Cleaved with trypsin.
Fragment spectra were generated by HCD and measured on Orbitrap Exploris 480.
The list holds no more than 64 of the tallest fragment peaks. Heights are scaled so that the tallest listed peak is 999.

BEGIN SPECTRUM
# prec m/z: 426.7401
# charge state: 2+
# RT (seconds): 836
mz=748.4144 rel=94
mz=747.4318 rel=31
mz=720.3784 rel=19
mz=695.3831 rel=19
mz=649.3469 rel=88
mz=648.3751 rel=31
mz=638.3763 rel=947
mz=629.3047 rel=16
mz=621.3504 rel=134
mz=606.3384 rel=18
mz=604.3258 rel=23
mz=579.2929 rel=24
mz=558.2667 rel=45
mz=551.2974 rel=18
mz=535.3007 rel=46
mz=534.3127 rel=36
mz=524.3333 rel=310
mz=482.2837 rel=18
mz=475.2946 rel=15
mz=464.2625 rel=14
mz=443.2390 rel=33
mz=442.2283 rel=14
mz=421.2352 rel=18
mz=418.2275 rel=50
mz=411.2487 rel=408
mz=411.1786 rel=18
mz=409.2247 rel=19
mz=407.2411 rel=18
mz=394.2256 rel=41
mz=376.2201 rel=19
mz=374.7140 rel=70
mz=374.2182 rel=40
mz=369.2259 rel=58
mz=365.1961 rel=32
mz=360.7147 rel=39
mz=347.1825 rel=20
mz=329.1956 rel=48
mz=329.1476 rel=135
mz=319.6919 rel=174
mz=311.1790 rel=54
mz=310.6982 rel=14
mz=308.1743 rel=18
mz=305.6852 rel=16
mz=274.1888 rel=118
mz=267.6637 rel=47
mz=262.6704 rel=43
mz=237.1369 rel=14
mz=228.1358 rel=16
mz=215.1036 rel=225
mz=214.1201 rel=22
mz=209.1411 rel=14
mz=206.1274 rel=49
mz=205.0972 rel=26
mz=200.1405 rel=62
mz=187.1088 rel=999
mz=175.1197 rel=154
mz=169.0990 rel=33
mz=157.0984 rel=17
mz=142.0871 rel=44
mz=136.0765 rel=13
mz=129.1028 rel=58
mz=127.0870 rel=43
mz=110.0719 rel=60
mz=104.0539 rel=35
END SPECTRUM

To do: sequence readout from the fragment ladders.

The precursor at m/z 426.7401, charge 2+, has a neutral mass of 851.466 Da.

y ions, from the C-terminus, starting at water plus a proton (19.018):
y1 175.1197: +156.1019 = R
y2 274.1888: +99.0691 = V
y3 411.2487: +137.0599 = H
y4 524.3333: +113.0846 = L/I
y5 638.3763: +114.0430 = N
Taking the last y ion from MH+ leaves 214.10 = a gap, perhaps D + V

With a proton (1.007) as the starting point, the b ladder from the N-terminus reads:
b2 215.1036: +214.0963 = a gap, perhaps D + V
b3 329.1476: +114.0440 = N
b4 442.2283: +113.0807 = L/I
b5 579.2929: +137.0646 = H
From the final b ion to the full peptide (MH+, water subtracted): 255.17 = a gap, perhaps R + V

The steps fix [gap 214.0963]NLHVR, where a mass stands for residues that they leave open. Read L as L or I.

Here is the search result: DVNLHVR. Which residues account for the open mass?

214.0963 Da is DV, whose residues add up to 214.095.
Calculated mass 851.461 Da; observed 851.466 Da.

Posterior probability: 99%
Annotation: 175.1197 = y1 +R, 274.1888 = y2 +V, 411.2487 = y3 +H, 524.3333 = y4 +L, 262.6704 = y4(2+), 638.3763 = y5 +N, 319.6919 = y5(2+), 369.2259 = y6(2+) +V, 215.1036 = b2 +DV, 329.1476 = b3 +N, 442.2283 = b4 +L, 579.2929 = b5 +H, 394.2256 = y3-NH3, 621.3504 = y5-NH3, 311.1790 = y5-NH3(2+), 360.7147 = y6-NH3(2+), 187.1088 = a2, 551.2974 = a5, 418.2275 = precursor-NH3(2+), 200.1405 = NL-CO internal, 209.1411 = HV-CO internal, 214.1201 = VN internal, 228.1358 = NL internal, 237.1369 = HV internal, 365.1961 = NLH internal, 464.2625 = VNLH internal, 110.0719 = H immonium